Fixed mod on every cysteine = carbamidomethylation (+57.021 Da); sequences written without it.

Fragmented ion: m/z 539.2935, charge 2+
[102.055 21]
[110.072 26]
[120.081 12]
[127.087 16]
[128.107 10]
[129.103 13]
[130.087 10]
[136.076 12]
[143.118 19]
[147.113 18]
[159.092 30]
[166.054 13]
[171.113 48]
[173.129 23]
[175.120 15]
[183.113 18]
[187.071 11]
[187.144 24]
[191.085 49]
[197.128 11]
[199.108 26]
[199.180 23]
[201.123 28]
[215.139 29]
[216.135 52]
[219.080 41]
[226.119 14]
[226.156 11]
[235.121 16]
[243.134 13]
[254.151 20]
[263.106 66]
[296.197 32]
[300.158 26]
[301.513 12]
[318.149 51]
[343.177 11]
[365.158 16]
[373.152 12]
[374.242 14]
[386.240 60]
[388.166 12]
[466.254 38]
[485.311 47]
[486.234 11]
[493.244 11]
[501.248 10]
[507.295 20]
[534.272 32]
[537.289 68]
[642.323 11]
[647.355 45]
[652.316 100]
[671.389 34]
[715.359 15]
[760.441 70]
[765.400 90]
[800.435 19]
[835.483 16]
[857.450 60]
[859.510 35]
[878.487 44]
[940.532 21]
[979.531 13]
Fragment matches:
- y1-H2O, 129.103
- y1-NH3, 130.087
- y1, 147.113
- a2, 191.085
- b2, 219.080
- b3-CH4SO, 254.151
- b3, 318.149
- y3, 374.242
- internal LCN, 388.166
- internal LLCN, 501.248
- prec-CH4SO 2+, 507.295
- y4, 534.272
- y5, 647.355
- y6, 760.441
- y7, 859.510
Ranking:
1. M(+15.99)AVLLCNLK | 0.99
Modified residues: oxidation on M1; Chemical formula: C46H84N12O13S2; Monoisotopic mass: 1076.5722 Da; Explained intensity: 25%; Bonds covered: 6 of 8; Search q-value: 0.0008; Neutral mass: 1076.572 Da

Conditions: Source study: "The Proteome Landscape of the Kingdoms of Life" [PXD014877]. Sample conditions: organism: Gallus gallus; fraction: high-pH fraction 7. Peptides were generated by digestion with trypsin. Setup: Q Exactive, HCD.